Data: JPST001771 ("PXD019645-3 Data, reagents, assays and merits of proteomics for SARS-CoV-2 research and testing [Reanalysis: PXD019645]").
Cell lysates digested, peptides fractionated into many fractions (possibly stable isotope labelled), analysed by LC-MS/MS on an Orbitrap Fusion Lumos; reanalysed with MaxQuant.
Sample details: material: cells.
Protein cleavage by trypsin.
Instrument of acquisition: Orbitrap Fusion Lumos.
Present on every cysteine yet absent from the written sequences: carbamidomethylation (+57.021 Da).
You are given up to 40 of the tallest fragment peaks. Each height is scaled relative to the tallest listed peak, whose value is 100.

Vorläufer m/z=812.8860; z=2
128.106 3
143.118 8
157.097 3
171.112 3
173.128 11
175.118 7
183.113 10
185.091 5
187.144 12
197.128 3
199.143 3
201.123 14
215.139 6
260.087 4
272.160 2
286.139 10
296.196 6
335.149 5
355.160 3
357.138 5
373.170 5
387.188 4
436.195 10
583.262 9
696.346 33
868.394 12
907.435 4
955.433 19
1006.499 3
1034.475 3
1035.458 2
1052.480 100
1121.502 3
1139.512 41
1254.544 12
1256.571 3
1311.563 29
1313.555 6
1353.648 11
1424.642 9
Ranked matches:
* VTLGDSPSGDLFTCR 0.99
PTMs: only the fixed ones | Elemental formula: C68H109N19O25S | Monoisotopic mass: 1623.7563 Da | Error: +0.7 ppm | Explained intensity: 92% | Precursor neutral mass: 1623.757 Da
Peak annotations: int(LG-CO) 143.118, int(SP-CO) 157.097, int(LG) 171.112, a2 173.128, y1 175.118, b2-H2O 183.113, int(SP) 185.091, int(TL-CO) 187.144, int(TL-H2O) 197.128, b2 201.123, int(TL) 215.139, int(GDS) 260.087, int(TLG) 272.160, int(LGD) 286.139, b3-H2O 296.196, y2 335.149, int(GDSP) 357.138, int(LGDS) 373.170, int(TLGD) 387.188, y3 436.195, y4 583.262, y5 696.346, y7 868.394, y8 955.433, y9-H2O 1034.475, y9-NH3 1035.458, y9 1052.480, y10-H2O 1121.502, y10 1139.512, y11 1254.544, y12 1311.563, y13 1424.642